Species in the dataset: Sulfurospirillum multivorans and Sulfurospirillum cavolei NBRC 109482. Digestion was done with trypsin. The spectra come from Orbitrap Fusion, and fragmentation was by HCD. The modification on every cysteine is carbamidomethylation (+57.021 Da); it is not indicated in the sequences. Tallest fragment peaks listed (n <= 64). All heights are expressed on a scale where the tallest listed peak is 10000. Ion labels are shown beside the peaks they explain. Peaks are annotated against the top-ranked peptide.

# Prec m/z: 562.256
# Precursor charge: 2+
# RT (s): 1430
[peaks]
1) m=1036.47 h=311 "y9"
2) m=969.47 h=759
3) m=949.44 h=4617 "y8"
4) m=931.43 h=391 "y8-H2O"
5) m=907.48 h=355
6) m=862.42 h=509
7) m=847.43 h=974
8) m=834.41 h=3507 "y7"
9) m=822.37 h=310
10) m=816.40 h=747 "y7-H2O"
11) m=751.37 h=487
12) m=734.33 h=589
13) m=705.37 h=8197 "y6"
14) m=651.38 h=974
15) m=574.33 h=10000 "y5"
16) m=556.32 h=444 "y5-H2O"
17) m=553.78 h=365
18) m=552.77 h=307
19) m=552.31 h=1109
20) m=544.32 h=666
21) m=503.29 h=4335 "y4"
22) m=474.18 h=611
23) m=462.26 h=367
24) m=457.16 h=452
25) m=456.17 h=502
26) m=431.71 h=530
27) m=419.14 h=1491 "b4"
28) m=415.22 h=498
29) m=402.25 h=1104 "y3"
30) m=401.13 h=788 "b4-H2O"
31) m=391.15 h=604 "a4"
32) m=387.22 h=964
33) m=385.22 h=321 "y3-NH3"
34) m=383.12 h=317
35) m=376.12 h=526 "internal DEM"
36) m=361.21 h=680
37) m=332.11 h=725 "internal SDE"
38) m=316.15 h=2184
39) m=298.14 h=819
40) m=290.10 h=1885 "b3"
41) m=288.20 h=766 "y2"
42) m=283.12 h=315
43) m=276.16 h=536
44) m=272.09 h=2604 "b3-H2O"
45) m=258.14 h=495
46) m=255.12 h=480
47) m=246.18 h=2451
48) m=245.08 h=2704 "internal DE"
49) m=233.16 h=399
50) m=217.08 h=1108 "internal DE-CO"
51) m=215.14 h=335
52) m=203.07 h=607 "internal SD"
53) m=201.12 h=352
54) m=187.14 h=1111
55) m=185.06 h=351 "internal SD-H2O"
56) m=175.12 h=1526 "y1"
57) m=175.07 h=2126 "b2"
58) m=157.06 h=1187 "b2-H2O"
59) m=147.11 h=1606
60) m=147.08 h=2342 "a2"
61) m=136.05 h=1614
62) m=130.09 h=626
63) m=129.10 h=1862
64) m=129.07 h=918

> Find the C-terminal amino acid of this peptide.
Arginine (R)

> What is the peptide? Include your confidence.
SSDEMATNIR
Assignment confidence: firm, 99%
Runners-up: -

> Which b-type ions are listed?
b2, b3 and b4.